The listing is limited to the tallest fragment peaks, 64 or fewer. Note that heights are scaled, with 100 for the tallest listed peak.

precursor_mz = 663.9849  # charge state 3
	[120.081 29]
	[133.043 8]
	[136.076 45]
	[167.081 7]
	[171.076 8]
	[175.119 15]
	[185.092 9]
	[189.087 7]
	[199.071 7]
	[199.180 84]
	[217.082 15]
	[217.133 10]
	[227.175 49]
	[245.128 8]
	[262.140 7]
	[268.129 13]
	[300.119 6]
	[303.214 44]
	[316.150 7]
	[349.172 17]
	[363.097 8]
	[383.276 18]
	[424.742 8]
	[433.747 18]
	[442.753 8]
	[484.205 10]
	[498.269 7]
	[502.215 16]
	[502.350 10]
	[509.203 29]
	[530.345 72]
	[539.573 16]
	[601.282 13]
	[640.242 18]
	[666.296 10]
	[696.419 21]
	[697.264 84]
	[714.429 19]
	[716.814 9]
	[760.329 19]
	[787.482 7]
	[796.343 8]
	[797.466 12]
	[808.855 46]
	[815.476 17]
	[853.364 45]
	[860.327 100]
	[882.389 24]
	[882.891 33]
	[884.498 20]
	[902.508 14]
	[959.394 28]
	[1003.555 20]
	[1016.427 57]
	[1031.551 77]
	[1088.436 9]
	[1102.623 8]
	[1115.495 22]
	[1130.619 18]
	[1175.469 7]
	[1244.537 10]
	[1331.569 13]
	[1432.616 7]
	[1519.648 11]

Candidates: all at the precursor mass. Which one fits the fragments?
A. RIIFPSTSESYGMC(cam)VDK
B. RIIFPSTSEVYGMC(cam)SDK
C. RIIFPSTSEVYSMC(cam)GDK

Answer B: RIIFPSTSEVYGMC(cam)SDK.

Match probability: 99%
Fragment assignments: 120.081: F immonium, 133.043: C(cam) immonium, 136.076: Y immonium, 167.081: int PS-H2O, 171.076: int ST-H2O, 185.092: int PS, 189.087: int ST, 199.071: int SE-H2O, 199.180: int II-CO, 217.082: int SE, 217.133: int FP-CO, 227.175: int II, 245.128: int FP, 262.140: y2, 316.150: int SEV, 349.172: y3, 363.097: int C(cam)SD, 383.276: b3, 442.753: b8-H2O++, 502.215: int PSTSE, 502.350: a4, 509.203: y4, 530.345: b4, 601.282: int PSTSEV, 640.242: y5, 696.419: b6-H2O, 697.264: y6, 714.429: b6, 787.482: a7, 797.466: b7-H2O, 815.476: b7, 860.327: y7, 884.498: b8-H2O, 902.508: b8, 959.394: y8, 1003.555: a9, 1031.551: b9, 1088.436: y9, 1102.623: a10, 1130.619: b10, 1175.469: y10